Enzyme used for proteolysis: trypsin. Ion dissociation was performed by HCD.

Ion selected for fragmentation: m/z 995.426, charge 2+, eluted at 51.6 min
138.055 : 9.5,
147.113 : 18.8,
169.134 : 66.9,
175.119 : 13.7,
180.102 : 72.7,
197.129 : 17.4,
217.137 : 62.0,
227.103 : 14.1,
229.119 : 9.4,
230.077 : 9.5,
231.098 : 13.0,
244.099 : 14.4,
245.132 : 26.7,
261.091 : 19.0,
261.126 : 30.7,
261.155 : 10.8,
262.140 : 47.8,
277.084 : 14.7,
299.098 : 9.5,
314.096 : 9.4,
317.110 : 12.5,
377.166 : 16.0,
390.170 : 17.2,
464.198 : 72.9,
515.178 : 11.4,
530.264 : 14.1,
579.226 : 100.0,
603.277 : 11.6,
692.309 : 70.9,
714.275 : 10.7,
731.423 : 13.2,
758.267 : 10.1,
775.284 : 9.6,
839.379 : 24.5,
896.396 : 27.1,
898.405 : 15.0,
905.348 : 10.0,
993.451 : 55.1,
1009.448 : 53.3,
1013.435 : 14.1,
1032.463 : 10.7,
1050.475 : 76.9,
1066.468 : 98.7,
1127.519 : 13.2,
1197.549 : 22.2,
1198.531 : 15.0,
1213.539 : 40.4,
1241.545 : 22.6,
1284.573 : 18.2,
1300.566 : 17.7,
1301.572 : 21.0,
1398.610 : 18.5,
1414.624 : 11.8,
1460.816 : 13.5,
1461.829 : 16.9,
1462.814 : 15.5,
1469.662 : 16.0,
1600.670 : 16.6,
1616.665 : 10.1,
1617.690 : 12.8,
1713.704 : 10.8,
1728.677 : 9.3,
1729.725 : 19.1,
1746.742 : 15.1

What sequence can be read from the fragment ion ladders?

The precursor appears at m/z 995.426 with charge 2+; its neutral mass is 1988.837 Da.

y series, read from the C-terminus, beginning at water plus a proton (19.018):
y1 147.113: +128.095 = K
y2 262.140: +115.027 = D
y3 377.166: +115.026 = D
y4 464.198: +87.032 = S
y5 579.226: +115.028 = D
y6 692.309: +113.083 = L/I
y7 839.379: +147.070 = F
y8 896.396: +57.017 = G
y9 993.451: +97.055 = P
y10 1050.475: +57.024 = G
y11 1197.549: +147.074 = F
y12 1284.573: +87.024 = S
y13 1398.610: +114.037 = N
y15 1600.670: +202.060 = a gap consistent with A + M, or D + S
y16 1729.725: +129.055 = E
Between the last y ion and the whole peptide (MH+): 260.12 = a gap consistent with L/I + M(+15.99), or P + Y

b ions read from the N-terminal end; the starting point is a proton (1.007):
b2 261.126: +260.119 = a gap consistent with L/I + M(+15.99), or P + Y
b3 390.170: +129.044 = E

From these steps alone: {260.119}E{202.060}NSFGPGFLDSDDK. L is written for L/I.

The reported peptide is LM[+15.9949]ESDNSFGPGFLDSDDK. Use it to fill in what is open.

260.119: LM[+15.9949], 260.119 by calculation
202.060: SD, 202.059 by calculation
Calculated mass 1988.831 Da; observed 1988.837 Da.

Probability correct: 99%
Ions assigned: y_1 at 147.113 | b_2-CH4SO at 197.129 | int LD at 229.119 | int DN at 230.077 | b_2 at 261.126 | y_2 at 262.140 | int M[+15.9949]E at 277.084 | int SDN-H2O at 299.098 | int SDN at 317.110 | y_3 at 377.166 | b_3 at 390.170 | y_4 at 464.198 | int PGFLD at 530.264 | y_5 at 579.226 | y_6 at 692.309 | y_7 at 839.379 | y_8 at 896.396 | y_9 at 993.451 | y_10-H2O at 1032.463 | y_10 at 1050.475 | y_11 at 1197.549 | y_12 at 1284.573 | y_13 at 1398.610 | y_15 at 1600.670 | y_16 at 1729.725